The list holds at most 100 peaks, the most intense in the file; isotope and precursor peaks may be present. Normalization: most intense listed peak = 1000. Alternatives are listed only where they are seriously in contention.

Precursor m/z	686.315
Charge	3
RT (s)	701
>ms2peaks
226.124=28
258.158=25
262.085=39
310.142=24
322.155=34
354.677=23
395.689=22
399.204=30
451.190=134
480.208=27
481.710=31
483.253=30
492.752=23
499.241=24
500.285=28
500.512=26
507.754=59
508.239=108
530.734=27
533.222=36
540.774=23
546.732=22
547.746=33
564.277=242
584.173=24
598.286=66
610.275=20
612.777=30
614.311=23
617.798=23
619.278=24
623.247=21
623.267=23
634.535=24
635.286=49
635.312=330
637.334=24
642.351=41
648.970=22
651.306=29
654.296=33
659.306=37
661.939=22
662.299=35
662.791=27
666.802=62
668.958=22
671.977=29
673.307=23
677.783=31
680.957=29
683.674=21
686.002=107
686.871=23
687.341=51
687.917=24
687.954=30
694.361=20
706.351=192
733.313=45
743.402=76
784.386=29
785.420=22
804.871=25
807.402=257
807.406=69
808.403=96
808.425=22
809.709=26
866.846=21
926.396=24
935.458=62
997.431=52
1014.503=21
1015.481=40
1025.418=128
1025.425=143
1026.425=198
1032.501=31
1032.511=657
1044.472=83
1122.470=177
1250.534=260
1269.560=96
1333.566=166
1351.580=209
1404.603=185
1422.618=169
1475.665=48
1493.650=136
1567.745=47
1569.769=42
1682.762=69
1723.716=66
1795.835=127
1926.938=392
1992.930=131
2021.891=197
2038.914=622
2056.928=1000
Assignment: NM[Oxidation]IDKDEYPQTAAIEM[Oxidation]R 0.99
PTMs: oxidation on M2 and oxidation on M16
Chemical formula: C85H137N23O32S2
Calculated mass: 2055.9241 Da
Intensity explained: 60%
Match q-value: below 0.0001
From protein: Glutamate decarboxylase (Amuc_0372, B2UN99)
Measured neutral mass: 2055.923 Da
Order taken from the database: N1-M2, K5-D6, M16-R17
Interpreted peaks: b2+ (262.085); y2+ (322.155); y7-NH3++ (395.689); y3+ (451.190); y4-CH4SO+ (500.285); y9-H2O++ (507.754); y9-NH3++ (508.239); y4+ (564.277); y10++ (598.286); y5+ (635.312); y6-CH4SO+ (642.351); y11-NH3++ (654.296); y6+ (706.351); b6+ (733.313); y7-CH4SO+ (743.402); y7+ (807.402); y7+ isotope (808.403); y8+ (935.458); a8+ (997.431); y9-H2O+ (1014.503); y9-NH3+ (1015.481); b8+ (1025.425); y9+ (1032.511); b9+ (1122.470); b10+ (1250.534); b11-H2O+ (1333.566); b11+ (1351.580); b12-H2O+ (1404.603); b12+ (1422.618); b13-H2O+ (1475.665); b13+ (1493.650); y13+ (1567.745); y14+ (1682.762); y15+ (1795.835); p+ (2056.928)

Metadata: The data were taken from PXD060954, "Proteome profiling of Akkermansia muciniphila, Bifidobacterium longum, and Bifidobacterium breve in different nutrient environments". Sample from Akkermansia muciniphila ATCC BAA-835. Sample conditions: strain: ATCC BAA-835; treatment: monoculture; medium: BHI base medium; material: cell pellet; time: 24 h. Cleaved with trypsin. Source instrument: timsTOF Pro.